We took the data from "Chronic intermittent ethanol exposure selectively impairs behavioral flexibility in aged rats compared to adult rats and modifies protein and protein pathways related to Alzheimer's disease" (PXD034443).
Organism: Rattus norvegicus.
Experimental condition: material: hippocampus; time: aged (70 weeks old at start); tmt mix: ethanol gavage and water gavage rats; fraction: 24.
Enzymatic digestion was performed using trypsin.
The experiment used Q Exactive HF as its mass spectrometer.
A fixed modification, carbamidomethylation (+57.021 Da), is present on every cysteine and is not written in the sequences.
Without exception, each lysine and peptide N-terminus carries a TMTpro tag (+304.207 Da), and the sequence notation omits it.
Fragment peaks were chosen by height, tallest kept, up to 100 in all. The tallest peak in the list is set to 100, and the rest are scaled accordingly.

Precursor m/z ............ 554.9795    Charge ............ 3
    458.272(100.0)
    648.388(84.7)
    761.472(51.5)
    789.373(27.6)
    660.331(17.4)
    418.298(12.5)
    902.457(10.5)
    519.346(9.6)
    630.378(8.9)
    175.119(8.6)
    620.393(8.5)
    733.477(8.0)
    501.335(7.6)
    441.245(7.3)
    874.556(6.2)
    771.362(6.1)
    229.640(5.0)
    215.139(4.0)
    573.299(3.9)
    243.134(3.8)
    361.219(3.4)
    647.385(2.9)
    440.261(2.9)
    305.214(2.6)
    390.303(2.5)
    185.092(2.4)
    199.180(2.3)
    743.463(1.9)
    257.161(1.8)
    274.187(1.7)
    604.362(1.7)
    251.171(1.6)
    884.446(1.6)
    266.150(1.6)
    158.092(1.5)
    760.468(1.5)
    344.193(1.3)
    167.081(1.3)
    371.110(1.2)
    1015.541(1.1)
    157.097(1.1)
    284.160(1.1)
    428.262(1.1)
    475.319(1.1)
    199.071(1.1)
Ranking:
1. LTELLESDPSVR - near certain
Molecular formula: C66[13C]7H124N16[15N]2O25
Calculated monoisotopic mass: 1661.9161 Da
Precursor error: +0.4 ppm
Explained intensity: 97%
Source protein: Proton-coupled zinc antiporter SLC30A9, mitochondrial (Slc30a9, A0A8I5ZUD8)
Residues: 461-472
Protein's organism: Rattus norvegicus
Residues whose order the peaks leave open: none
Labelled peaks: [(458.272, "y4"), (648.388, "b3"), (761.472, "b4"), (789.373, "y7"), (660.331, "y6"), (418.298, "b1"), (902.457, "y8"), (519.346, "b2"), (630.378, "b3-H2O"), (175.119, "y1"), (620.393, "a3"), (733.477, "a4"), (501.335, "b2-H2O"), (441.245, "y4-NH3"), (874.556, "b5"), (771.362, "y7-H2O"), (229.640, "y4(2+)"), (215.139, "EL-CO internal"), (573.299, "y5"), (243.134, "EL internal"), (361.219, "y3"), (440.261, "y4-H2O"), (305.214, "tag ion"), (390.303, "a1"), (185.092, "PS internal"), (743.463, "b4-H2O"), (257.161, "y2-NH3"), (274.187, "y2"), (884.446, "y8-H2O"), (266.150, "PSV-H2O internal"), (158.092, "y1-NH3"), (344.193, "y3-NH3"), (167.081, "PS-H2O internal"), (1015.541, "y9"), (157.097, "PS-CO internal"), (284.160, "PSV internal")]